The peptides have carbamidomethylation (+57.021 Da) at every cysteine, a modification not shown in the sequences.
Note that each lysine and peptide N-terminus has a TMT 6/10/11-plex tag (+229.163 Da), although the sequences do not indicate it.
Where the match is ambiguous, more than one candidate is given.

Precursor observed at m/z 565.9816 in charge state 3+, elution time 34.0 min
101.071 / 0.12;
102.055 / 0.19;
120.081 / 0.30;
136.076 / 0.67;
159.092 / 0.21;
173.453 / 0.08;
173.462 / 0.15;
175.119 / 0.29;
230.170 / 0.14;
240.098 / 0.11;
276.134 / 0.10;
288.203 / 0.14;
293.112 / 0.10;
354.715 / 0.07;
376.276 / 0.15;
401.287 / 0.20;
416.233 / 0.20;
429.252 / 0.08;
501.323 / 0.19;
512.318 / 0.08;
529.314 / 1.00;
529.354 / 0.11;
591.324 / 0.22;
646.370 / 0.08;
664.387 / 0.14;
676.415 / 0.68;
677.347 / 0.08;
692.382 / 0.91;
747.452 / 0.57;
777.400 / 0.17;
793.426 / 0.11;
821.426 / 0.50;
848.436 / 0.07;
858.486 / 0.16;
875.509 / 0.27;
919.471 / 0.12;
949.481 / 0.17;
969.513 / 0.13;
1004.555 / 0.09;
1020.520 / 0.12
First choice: EGLYEQAFQLLR, probability 99%
Mods: only the fixed ones; Monoisotopic mass: 1694.9195 Da; Error: +2.1 ppm; Cleavages seen: 9 of 11; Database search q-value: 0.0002; Protein's organism: Homo sapiens; Neutral mass: 1694.923 Da; Residues the ladder does not order: E1-G2, F8-Q9
Fragment annotation:
101.071: imm(Q)
102.055: imm(E)
120.081: imm(F)
136.076: imm(Y)
175.119: y1
230.170: tag ion
276.134: internal FQ
288.203: y2
293.112: internal YE
401.287: y3
416.233: b2
501.323: a3
512.318: y4-17
529.314: b3
664.387: a4
676.415: y5
692.382: b4
747.452: y6
793.426: a5
821.426: b5
858.486: y7-17
875.509: y7
949.481: b6
1004.555: y8
1020.520: b7

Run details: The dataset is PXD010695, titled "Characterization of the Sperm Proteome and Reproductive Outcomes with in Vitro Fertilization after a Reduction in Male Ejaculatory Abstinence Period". Material from Homo sapiens was analysed. Conditions of this sample: material: sperm from semen; clinical group: normal. Enzyme: trypsin. MS2 spectra: HCD, acquired on Orbitrap Fusion.